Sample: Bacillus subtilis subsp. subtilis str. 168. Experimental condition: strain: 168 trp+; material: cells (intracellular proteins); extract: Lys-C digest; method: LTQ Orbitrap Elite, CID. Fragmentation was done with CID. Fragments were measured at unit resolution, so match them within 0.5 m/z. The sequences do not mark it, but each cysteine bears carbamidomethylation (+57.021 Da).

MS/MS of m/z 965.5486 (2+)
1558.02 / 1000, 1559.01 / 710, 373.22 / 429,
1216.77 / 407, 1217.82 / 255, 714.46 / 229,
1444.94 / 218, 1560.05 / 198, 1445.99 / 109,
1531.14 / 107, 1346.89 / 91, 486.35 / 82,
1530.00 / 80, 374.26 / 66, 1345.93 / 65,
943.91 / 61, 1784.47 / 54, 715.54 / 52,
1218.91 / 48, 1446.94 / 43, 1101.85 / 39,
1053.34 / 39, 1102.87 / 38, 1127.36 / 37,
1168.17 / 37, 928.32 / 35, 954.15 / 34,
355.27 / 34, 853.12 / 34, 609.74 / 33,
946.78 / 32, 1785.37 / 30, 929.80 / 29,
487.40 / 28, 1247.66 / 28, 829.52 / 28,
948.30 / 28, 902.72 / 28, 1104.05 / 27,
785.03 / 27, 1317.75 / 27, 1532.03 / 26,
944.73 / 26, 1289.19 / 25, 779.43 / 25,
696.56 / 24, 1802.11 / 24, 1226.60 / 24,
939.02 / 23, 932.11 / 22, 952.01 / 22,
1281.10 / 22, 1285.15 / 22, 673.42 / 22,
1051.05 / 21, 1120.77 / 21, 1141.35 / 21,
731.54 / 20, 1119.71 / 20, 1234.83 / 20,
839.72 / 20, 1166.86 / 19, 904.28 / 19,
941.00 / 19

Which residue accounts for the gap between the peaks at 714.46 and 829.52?
Here the gap is 115.06, a match for aspartate (D) with its residue mass of 115.03.

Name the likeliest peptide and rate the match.
LILETIRYVDEVIPEK
Confidence: 99%

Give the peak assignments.
b13: 1558.02
b13 isotope: 1559.01
y3: 373.22
b10: 1216.77
b10 isotope: 1217.82
y6: 714.46
b12: 1444.94
b12 isotope: 1445.99
y4: 486.35
a13: 1530.00
y3 isotope: 374.26
b11: 1345.93
y6 isotope: 715.54
b9: 1101.85
y3-H2O: 355.27
y4 isotope: 487.40
y10: 1247.66
y7: 829.52
y6-H2O: 696.56
y12++: 731.54
b7: 839.72

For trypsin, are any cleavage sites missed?
1 missed: after R7.

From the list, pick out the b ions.
b7, b9, b10, b11, b12 and b13.